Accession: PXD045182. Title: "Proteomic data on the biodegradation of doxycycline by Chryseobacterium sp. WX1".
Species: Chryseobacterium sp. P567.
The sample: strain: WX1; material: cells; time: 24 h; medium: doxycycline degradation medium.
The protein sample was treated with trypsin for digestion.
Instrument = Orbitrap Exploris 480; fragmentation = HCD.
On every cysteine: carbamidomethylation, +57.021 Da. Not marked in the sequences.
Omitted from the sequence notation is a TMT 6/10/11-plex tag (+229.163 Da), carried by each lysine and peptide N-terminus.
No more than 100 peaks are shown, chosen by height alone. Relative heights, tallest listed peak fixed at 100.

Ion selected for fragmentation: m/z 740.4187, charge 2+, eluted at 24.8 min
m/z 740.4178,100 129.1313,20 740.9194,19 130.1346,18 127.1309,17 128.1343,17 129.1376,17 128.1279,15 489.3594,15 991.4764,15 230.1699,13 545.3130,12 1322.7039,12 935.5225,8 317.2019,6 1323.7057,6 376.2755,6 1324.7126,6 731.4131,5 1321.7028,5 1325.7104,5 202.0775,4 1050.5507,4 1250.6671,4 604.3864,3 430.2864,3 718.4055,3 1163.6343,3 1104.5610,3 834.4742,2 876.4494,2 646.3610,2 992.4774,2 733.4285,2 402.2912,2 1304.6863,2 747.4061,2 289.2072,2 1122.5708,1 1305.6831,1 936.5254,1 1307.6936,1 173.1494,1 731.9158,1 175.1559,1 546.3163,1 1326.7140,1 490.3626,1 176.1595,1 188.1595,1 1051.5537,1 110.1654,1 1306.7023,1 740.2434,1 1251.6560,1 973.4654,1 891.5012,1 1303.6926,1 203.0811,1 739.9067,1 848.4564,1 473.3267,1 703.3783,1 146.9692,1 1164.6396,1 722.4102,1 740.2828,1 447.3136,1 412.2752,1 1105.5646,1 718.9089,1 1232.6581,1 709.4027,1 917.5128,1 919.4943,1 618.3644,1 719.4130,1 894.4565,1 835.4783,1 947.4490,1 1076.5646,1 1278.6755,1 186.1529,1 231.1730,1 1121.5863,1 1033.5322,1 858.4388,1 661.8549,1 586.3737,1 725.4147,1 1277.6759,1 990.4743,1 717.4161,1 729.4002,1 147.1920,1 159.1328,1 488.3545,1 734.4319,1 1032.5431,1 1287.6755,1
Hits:
- SIDTTEDLK	0.99
Modifications: only the fixed ones
Cleavages seen: 8 of 8
From protein: Ribosomal RNA small subunit methyltransferase H (rsmH, A0AAJ1R1J3)
Precursor neutral mass: 1478.823 Da
Annotation: {"127.13": "tag reporter", "128.13": "tag reporter", "128.13": "tag reporter", "129.13": "tag reporter", "129.14": "tag reporter", "130.13": "tag reporter", "230.17": "intact tag", "231.17": "intact tag M+1", "289.21": "a(1)", "317.20": "b(1)", "376.28": "y(1)", "402.29": "a(2)", "412.28": "b(2)-H2O", "430.29": "b(2)", "489.36": "y(2)", "490.36": "y(2) M+1", "545.31": "b(3)", "546.32": "b(3) M+1", "586.37": "y(3)-H2O", "604.39": "y(3)", "618.36": "a(4)", "646.36": "b(4)", "719.41": "a(5)", "729.40": "b(5)-H2O", "731.41": "p-H2O++", "731.92": "p-H2O++ M+1", "733.43": "y(4)", "734.43": "y(4) M+1", "740.42": "p++", "740.92": "p++ M+1", "747.41": "b(5)", "834.47": "y(5)", "835.48": "y(5) M+1", "848.46": "a(6)", "858.44": "b(6)-H2O", "876.45": "b(6)", "917.51": "y(6)-H2O", "935.52": "y(6)", "936.53": "y(6) M+1", "973.47": "b(7)-H2O", "991.48": "b(7)", "992.48": "b(7) M+1", "1032.54": "y(7)-H2O", "1033.53": "y(7)-NH3", "1050.55": "y(7)", "1051.55": "y(7) M+1", "1076.56": "a(8)", "1104.56": "b(8)", "1105.56": "b(8) M+1", "1163.63": "y(8)", "1164.64": "y(8) M+1"}